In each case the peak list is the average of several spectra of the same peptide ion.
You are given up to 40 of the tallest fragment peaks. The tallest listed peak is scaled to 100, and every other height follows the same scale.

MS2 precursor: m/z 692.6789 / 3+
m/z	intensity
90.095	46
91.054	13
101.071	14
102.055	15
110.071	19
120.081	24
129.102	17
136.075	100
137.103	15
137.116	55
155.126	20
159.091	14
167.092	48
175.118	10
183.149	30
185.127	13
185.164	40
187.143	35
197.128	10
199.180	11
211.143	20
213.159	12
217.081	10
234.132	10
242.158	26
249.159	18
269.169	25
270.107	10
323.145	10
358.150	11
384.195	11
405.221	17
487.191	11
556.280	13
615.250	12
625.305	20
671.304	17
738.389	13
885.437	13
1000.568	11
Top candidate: LYTTNADGELITIDTADNK(+8.01), high
Theoretical neutral mass: 2075.0150 Da
Intensity explained: 34%
Cleavages seen: 6 of 18
Peaks accounted for:
y1 +K(+8.01)	155.126
y2 +N	269.169
y3 +D	384.195
y5 +TA	556.280
y6 +D	671.304
y8 +TI	885.437
y1-H2O	137.116
a2	249.159
imm. E	102.055
imm. Y	136.075

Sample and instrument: Taxon: Escherichia coli. The fragments were produced by HCD.